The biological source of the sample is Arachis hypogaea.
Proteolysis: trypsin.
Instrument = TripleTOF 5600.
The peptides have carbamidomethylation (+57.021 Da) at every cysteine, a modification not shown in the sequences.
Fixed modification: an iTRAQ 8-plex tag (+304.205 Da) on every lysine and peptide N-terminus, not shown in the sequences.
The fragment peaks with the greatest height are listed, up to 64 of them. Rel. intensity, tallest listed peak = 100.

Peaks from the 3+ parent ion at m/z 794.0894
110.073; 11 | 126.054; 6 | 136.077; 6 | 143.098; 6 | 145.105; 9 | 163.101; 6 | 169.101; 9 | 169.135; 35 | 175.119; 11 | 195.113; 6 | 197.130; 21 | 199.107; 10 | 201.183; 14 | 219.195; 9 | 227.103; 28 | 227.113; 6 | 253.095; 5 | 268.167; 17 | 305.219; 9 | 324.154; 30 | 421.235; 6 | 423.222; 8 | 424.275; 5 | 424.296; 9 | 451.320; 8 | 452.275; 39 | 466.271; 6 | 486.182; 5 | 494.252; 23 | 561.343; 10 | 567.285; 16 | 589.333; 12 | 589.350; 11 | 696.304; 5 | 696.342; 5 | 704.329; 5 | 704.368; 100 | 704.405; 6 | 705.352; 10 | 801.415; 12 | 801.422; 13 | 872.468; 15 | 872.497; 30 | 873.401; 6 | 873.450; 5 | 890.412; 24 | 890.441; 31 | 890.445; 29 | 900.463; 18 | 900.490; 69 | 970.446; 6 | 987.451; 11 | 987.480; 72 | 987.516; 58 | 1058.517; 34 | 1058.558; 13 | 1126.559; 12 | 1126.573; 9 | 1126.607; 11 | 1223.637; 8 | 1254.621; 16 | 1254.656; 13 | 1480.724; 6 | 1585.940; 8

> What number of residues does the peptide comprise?
18 residues in total.

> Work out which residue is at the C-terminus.
Residue: arginine (R).

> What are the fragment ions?
y1+ +R at 175.12, y4+ +YQT at 567.29, y5+ +E at 696.34, y7+ +PP at 890.44, y8+ +P at 987.48, y8++ at 494.25, y9+ +A at 1058.52, y11+ +PV at 1254.66, y13+ +PE at 1480.72, b1+ +F at 452.28, b2+ +H at 589.33, b3+ +D at 704.37, b4+ +P at 801.42, b5+ +V at 900.49, b7+ +PE at 1126.57, b8+ +P at 1223.64, y7-NH3+ at 873.40, y8-NH3+ at 970.45, a2+ at 561.34, a5+ at 872.50, internal PV-CO at 169.14, internal PP at 195.11, internal PV at 197.13, internal PE-CO at 199.11, internal PE at 227.10, internal HD at 253.10, internal PVA at 268.17, internal PEP at 324.15, internal PVPE at 423.22, imm. H at 110.07, imm. Y at 136.08

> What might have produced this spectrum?
FHDPVPEPVAPPPEYQTR
Confidence: confident
Not ruled out: none

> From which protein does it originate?
PB1 domain-containing protein (Ahy_B03g063320, A0A444ZX26), residues 215 to 232 (other genes whose proteins hold it: 1).

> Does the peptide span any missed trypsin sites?
No site was missed.